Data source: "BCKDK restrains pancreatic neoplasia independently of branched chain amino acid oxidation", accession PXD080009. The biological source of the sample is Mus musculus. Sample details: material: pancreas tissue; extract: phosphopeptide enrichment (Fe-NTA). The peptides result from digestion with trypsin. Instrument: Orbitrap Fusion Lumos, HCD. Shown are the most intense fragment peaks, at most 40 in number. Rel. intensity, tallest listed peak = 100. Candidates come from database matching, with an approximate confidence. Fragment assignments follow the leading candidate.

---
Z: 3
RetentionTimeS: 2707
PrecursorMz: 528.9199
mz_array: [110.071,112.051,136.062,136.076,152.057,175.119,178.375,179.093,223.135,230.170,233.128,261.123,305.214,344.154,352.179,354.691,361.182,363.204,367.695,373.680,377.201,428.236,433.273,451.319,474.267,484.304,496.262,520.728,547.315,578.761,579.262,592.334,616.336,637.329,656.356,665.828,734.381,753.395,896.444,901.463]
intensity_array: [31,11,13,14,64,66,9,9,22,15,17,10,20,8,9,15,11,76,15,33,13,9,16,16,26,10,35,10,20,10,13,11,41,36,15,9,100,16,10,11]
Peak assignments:
| m/z | ion |
|---|---|
| 734.381 | y6 |
| 175.119 | y1 |
| 616.336 | b3-H3PO4 |
| 637.329 | y5 |
| 496.262 | precursor-H3PO4^3 |
| 110.071 | imm(H) |
| 474.267 | y4 |
| 547.315 | b2 |
| 305.214 | whole tag |
| 233.128 | int. PY-CO |
| 433.273 | b1 |
| 753.395 | b4-H3PO4 |
| 367.695 | y6^2 |
| 136.076 | imm(Y) |
| 377.201 | b4-H3PO4^2 |
| 361.182 | y3 |
| 261.123 | int. PY |
| 344.154 | y3-NH3 |
Rank 1: [TMTpro]-QNS[Phospho]HPYLADR
Match probability: 99%
Theoretical neutral mass: 1583.7418 Da | Intensity explained: 55% | Cleavages seen: 7 of 9 | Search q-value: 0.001 | Protein: RNA-binding protein 7 (Rbm7, Q9CQT2) | Taxon: Mus musculus | Precursor neutral mass: 1583.738 Da | Residues whose order the peaks leave open: S3-H4, A8-D9